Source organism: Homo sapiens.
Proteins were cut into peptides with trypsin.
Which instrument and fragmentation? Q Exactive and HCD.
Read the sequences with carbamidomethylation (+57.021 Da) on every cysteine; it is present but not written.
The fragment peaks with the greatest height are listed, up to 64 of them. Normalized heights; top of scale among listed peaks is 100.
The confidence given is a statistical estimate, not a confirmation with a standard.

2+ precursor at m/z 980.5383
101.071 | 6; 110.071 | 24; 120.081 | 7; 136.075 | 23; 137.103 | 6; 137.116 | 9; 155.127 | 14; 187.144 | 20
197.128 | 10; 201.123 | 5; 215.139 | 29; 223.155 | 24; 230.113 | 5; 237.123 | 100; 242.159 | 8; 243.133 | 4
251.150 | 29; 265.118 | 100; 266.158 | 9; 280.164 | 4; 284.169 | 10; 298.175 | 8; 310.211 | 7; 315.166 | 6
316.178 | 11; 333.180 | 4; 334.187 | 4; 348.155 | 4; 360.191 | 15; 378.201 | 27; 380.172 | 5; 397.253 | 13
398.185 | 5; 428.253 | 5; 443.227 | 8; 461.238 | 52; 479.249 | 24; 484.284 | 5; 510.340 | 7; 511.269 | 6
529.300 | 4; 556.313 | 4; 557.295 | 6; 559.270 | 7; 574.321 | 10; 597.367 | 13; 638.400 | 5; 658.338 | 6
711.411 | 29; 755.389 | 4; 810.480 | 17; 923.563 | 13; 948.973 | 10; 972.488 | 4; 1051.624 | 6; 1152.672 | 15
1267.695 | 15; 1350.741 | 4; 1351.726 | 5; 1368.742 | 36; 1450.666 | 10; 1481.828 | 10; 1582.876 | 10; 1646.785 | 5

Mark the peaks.
y1 +K[Label:13C(6)15N(2)] (155.127); y2 +E (284.169); y3 +L (397.253); y4 +L (510.340); y5 +S (597.367); y6 +N (711.411); y7 +V (810.480); y8 +L (923.563); y9 +Q (1051.624); y10 +T (1152.672); y11 +D (1267.695); y12 +T (1368.742); y13 +I (1481.828); y14 +T (1582.876); b2 +TY (265.118); b3 +L (378.201); b4 +T (479.249); y1-H2O (137.116); y2-H2O (266.158); y12-H2O (1350.741); y12-NH3 (1351.726); b3-H2O (360.191); b4-H2O (461.238); b5-H2O (574.321); a2 (237.123); int(LT-CO) (187.144); int(LT-H2O) (197.128); int(SL) (201.123); int(LT) (215.139); int(TQ) (230.113); int(LE) (243.133); int(NSL) (315.166); imm Q (101.071); imm Y (136.075)

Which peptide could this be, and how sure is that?
TYLTITDTQLVNSLLEK[Label:13C(6)15N(2)] - near certain, 99%

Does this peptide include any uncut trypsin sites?
No missed sites.

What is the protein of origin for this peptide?
RRP12-like protein (RRP12, Q5JTH9), residues 719 to 735.